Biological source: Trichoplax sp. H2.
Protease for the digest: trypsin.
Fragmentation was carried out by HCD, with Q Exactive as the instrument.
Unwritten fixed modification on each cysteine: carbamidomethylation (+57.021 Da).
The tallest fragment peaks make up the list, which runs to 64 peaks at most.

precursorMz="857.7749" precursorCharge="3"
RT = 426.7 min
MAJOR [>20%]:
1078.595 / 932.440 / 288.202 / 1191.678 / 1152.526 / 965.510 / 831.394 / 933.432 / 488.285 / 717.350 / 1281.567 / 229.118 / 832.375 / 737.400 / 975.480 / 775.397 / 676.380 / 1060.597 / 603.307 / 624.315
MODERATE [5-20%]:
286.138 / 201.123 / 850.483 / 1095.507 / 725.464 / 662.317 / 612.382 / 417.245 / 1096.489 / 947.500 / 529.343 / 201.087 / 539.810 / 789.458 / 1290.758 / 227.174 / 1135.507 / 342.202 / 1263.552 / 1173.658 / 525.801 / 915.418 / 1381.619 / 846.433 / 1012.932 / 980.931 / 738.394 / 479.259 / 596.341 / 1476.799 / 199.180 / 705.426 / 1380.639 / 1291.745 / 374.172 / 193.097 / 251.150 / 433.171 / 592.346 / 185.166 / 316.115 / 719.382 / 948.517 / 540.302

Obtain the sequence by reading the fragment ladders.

The precursor sits at m/z 857.7749 with charge 3+, so the neutral mass is 2570.303 Da.

y series, reading in from the C-terminus, initial value water plus a proton (19.018):
y2 288.202: +269.184 = maybe L/I + R; order not shown
y3 417.245: +129.043 = E
y4 488.285: +71.040 = A
y5 603.307: +115.022 = D
y6 717.350: +114.043 = N
y7 831.394: +114.044 = N
y8 932.440: +101.046 = T
y9 1095.507: +163.067 = Y
y10 1152.526: +57.019 = G
y11 1281.567: +129.041 = E
y12 1380.639: +99.072 = V
Spacing between the final y ion and MH+: 1190.67 = unidentified residues

Start at 1.007 (a proton) and follow the b series from the N-terminus:
b? 374.172: +373.165 = unidentified residues
b? 624.315: +250.143 = maybe H + L/I; order not shown
b? 737.400: +113.085 = L/I
b? 850.483: +113.083 = L/I
b? 965.510: +115.027 = D
b? 1078.595: +113.085 = L/I
b? 1191.678: +113.083 = L/I
b? 1290.758: +99.080 = V

The steps fix (373.165 Da)(250.143 Da)LLDLLVEGYTNNDAE(269.184 Da), where a mass stands for residues that they leave open. Mass does not tell L from I, so L stands for either.

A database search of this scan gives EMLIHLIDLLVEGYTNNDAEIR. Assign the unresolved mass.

Gap 373.165 -> EML (373.167)
Gap 250.143 -> IH (250.143)
Gap 269.184 -> IR (269.185)
The whole peptide comes to 2570.305 Da, against 2570.303 measured.

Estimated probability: 0.99
Fragment annotation: 199.180 = internal-LI-CO, 201.087 = internal-AE, 201.123 = internal-ID-CO, 227.174 = internal-LI, 229.118 = internal-ID, 251.150 = internal-IH, 286.138 = internal-VEG, 288.202 = y2, 316.115 = internal-DAE, 342.202 = internal-LID, 374.172 = b3, 417.245 = y3, 479.259 = internal-HLID, 488.285 = y4, 596.341 = b10^2, 603.307 = y5, 624.315 = b5, 717.350 = y6, 737.400 = b6, 831.394 = y7, 850.483 = b7, 915.418 = y8-NH3, 932.440 = y8, 947.500 = b8-H2O, 965.510 = b8, 1078.595 = b9, 1095.507 = y9, 1135.507 = y10-NH3, 1152.526 = y10, 1173.658 = b10-H2O, 1191.678 = b10, 1263.552 = y11-H2O, 1281.567 = y11, 1290.758 = b11, 1380.639 = y12, 1476.799 = b13